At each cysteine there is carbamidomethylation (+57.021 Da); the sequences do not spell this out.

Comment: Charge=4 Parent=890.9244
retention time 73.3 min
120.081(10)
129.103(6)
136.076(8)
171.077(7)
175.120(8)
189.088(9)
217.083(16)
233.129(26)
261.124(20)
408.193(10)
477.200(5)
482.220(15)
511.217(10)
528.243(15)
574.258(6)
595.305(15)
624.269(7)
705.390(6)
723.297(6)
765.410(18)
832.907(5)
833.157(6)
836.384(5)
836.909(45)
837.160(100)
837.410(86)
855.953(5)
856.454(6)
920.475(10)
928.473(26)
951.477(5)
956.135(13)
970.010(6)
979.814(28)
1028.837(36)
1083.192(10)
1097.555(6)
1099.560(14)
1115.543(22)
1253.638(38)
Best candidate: TDPYFASDETHVMQVESVDALKDMGHGVNLVR (strong)
Chemical formula: C153H238N42O52S2
Precursor mass error: -0.8 ppm
Backbone bonds with an ion: 12 of 31
Residues whose order the peaks leave open: T1-D2, S7-V12, M13-Q14, S17-D19, A20-K22, D23-V31
Fragment assignments:
120.081 immonium F
136.076 immonium Y
175.120 y1+
189.088 a2+
217.083 b2+
408.193 PYF internal
477.200 b4+
624.269 b5+
705.390 y13++
836.909 y30++++
837.160 y30++++ isotope
837.410 y30++++ 2nd isotope
855.953 y16++
856.454 y16++ isotope
920.475 y17++
956.135 y26+++
970.010 y18++
979.814 y27+++
1028.837 y28+++
1083.192 y29+++
1097.555 y10+
1099.560 y20++
1115.543 y30+++
Probably co-isolated: IADNNPDIYGIIFCR (2+), giving y3+ 482.220, b5+ 528.243, y4+ 595.305, y6+ 765.410, y7+ 928.473, y10+ 1253.638

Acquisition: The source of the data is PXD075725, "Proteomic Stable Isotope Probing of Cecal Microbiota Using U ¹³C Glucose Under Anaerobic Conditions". Proteins were cut into peptides with trypsin. Peptides were fragmented with HCD and the spectra were recorded on Orbitrap Fusion Lumos.